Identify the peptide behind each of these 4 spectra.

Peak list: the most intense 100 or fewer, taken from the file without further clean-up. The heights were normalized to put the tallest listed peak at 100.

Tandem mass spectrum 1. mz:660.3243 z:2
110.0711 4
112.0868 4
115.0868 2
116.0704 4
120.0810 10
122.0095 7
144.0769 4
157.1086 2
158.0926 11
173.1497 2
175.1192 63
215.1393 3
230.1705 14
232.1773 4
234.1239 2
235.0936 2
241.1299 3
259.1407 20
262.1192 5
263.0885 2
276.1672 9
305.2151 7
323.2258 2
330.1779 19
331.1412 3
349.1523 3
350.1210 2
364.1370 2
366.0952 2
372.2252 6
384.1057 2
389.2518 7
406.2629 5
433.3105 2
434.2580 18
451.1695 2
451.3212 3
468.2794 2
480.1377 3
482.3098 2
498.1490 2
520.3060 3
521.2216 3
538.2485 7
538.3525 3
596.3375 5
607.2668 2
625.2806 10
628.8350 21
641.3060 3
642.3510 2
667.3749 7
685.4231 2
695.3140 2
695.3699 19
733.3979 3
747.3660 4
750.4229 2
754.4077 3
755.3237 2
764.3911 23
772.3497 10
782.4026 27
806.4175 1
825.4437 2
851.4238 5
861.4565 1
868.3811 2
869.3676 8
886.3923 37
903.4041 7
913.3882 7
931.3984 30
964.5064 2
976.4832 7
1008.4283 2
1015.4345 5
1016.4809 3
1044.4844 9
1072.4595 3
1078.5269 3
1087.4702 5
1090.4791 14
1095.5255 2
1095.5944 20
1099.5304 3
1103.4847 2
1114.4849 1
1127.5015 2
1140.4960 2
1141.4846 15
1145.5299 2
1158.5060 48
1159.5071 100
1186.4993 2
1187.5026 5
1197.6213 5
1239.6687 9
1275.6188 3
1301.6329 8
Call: [+304.2071]-ENFSC[+45.9877]LTR (confidence 90%)
Organism: Mus musculus
Ion assignments:
112.0868	imm R-NH3
120.0810	imm F
157.1086	y1-H2O
158.0926	y1-NH3
175.1192	y1
215.1393	internal LT
234.1239	internal NF-CO
235.0936	internal C[+45.9877]L-CO
259.1407	y2-NH3
262.1192	internal NF
263.0885	internal C[+45.9877]L
276.1672	y2
305.2151	tag ion
331.1412	internal NFS-H2O
349.1523	internal NFS
350.1210	internal SC[+45.9877]L
364.1370	internal C[+45.9877]LT
366.0952	internal FSC[+45.9877]-H2O
372.2252	y3-NH3
384.1057	internal FSC[+45.9877]
389.2518	y3
406.2629	a1
434.2580	b1
451.1695	internal SC[+45.9877]LT
498.1490	internal NFSC[+45.9877]
520.3060	a2
521.2216	y4-NH3
538.2485	y4
607.2668	y5-H2O
625.2806	y5
667.3749	a3
695.3699	b3
754.4077	a4
755.3237	y6-NH3
764.3911	b4-H2O
772.3497	y6
782.4026	b4
868.3811	y7-H2O
869.3676	y7-NH3
886.3923	y7
903.4041	a5
913.3882	b5-H2O
931.3984	b5
1044.4844	b6
1145.5299	b7

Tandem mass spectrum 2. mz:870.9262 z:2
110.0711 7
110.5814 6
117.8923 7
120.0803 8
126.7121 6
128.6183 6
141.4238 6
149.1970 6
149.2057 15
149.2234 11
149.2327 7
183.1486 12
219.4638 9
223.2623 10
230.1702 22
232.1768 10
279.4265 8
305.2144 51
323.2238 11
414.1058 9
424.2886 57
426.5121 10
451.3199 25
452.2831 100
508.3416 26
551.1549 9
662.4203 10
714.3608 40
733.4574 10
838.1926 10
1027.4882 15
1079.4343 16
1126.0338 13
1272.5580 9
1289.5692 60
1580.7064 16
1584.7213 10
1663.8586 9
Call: [+304.2071]-FPLTC[+45.9877]DGC[+45.9877]GK[+304.2071] (confidence 90%)
Organism: Mus musculus
Ion assignments:
120.0803	imm F
305.2144	tag ion
424.2886	a1
451.3199	y1
452.2831	b1
508.3416	y2
662.4203	b3
714.3608	y4
1027.4882	b6
1079.4343	y7
1289.5692	y9

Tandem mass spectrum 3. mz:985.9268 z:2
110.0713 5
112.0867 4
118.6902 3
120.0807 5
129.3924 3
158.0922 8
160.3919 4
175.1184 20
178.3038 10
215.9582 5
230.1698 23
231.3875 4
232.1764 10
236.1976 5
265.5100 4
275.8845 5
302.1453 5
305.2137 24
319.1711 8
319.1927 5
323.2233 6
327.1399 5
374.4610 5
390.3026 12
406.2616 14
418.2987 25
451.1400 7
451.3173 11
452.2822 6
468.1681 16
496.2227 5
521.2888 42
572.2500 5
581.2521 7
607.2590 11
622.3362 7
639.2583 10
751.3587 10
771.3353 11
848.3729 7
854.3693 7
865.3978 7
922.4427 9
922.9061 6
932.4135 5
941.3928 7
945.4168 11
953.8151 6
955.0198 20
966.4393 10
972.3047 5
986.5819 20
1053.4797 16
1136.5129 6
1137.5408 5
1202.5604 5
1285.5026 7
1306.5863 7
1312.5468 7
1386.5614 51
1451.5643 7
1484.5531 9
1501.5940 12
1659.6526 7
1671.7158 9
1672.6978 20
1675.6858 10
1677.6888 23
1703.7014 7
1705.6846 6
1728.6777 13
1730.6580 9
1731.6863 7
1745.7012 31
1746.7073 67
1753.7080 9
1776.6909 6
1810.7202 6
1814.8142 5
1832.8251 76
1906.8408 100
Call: [+304.2071]-TDTC[+45.9877]M[+15.9949]STNGLLC[+45.9877]SGR (confidence 90%)
Ion assignments:
112.0867	imm R-NH3
158.0922	y1-NH3
175.1184	y1
302.1453	y3-NH3
305.2137	tag ion
319.1711	y3
406.2616	b1
451.1400	y4-NH3
468.1681	y4
521.2888	b2
581.2521	y5
622.3362	b3
751.3587	y7
771.3353	b4
848.3729	y8-NH3
854.3693	b5-CH4SO
865.3978	y8
966.4393	y9
1053.4797	y10
1136.5129	y11-CH4SO
1386.5614	y13-CH4SO
1501.5940	y14-CH4SO

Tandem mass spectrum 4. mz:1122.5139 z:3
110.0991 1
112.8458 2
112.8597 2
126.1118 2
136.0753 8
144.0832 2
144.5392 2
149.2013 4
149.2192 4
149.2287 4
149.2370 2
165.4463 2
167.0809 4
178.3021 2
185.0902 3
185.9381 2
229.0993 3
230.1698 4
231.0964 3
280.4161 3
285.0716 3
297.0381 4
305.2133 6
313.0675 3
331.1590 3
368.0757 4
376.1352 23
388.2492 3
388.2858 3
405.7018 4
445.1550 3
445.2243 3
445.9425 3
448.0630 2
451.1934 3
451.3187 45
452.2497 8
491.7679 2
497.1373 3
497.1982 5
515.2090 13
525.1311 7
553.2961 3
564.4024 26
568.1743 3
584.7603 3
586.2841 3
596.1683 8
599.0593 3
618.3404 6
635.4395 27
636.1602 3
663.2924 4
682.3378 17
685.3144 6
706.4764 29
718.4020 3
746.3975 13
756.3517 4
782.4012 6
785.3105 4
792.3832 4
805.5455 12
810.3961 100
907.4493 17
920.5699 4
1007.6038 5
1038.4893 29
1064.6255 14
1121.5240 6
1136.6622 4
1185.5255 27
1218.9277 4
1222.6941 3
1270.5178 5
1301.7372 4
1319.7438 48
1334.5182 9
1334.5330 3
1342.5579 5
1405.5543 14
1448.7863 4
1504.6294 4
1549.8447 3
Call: [+304.2071]-M[+15.9949]TEQPMM[+15.9949]C[+45.9877]AYC[+45.9877]VTEPSAGSDVAAIK[+304.2071] (confidence 90%)
Organism: Mus musculus
Ion assignments:
136.0753	imm Y
167.0809	internal PS-H2O
185.0902	internal PS
229.0993	internal PM
231.0964	internal TE
285.0716	internal YC[+45.9877]-CO
297.0381	internal M[+15.9949]C[+45.9877]
305.2133	tag ion
313.0675	internal YC[+45.9877]
368.0757	internal M[+15.9949]C[+45.9877]A
376.1352	internal PMM[+15.9949]
451.3187	y1
452.2497	b1
515.2090	internal PSAGSD
525.1311	internal PMM[+15.9949]C[+45.9877]
553.2961	b2
564.4024	y2
596.1683	internal PMM[+15.9949]C[+45.9877]A
618.3404	b3-CH4SO
635.4395	y3
682.3378	b3
706.4764	y4
746.3975	b4-CH4SO
782.4012	a4
792.3832	b4-H2O
805.5455	y5
810.3961	b4
907.4493	b5
920.5699	y6
1007.6038	y7
1038.4893	b6
1064.6255	y8
1121.5240	b7-CH4SO
1185.5255	b7
1222.6941	y10
1270.5178	b8-CH4SO
1301.7372	y11-H2O
1319.7438	y11
1334.5182	b8
1405.5543	b9
1448.7863	y12
1504.6294	b10-CH4SO
1549.8447	y13

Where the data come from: This sample is of Mus musculus origin. Cleaved with trypsin. Instrument used: Orbitrap Fusion Lumos.